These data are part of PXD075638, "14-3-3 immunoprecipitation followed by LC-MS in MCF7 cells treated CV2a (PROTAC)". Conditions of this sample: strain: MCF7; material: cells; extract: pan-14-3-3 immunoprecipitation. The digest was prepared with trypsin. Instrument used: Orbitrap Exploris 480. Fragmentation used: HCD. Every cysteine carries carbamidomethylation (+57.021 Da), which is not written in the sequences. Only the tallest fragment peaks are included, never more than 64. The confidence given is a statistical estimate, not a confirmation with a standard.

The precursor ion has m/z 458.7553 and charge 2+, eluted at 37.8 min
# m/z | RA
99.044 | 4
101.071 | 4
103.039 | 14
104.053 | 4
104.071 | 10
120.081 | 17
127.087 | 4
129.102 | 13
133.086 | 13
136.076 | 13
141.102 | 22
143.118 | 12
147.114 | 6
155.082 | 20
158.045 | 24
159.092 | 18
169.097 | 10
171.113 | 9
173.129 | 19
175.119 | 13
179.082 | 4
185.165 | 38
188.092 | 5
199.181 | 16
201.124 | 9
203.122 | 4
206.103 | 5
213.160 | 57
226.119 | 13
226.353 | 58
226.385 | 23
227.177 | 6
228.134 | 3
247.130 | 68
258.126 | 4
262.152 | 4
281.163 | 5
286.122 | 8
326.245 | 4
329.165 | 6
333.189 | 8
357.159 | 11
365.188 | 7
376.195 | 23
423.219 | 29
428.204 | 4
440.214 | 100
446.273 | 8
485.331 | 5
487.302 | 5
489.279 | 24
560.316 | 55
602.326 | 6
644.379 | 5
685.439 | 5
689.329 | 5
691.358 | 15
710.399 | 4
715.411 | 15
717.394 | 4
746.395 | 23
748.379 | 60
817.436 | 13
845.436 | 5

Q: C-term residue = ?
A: R, that is, arginine.

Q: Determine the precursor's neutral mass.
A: Mass (neutral) 915.496 Da, computed as (m/z − 1.00728) × 2.

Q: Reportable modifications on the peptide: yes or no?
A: No, none.

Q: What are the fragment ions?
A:
* 175.12 = y1 +R
* 262.15 = y2 +S
* 333.19 = y3 +A
* 446.27 = y4 +L
* 560.32 = y5 +N
* 746.40 = y6 +W
* 817.44 = y7 +A
* 171.11 = b2 +VA
* 365.19 = y6-NH3 2+
* 143.12 = a2
* 159.09 = immonium W

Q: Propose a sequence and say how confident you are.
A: VAWNLASR - confident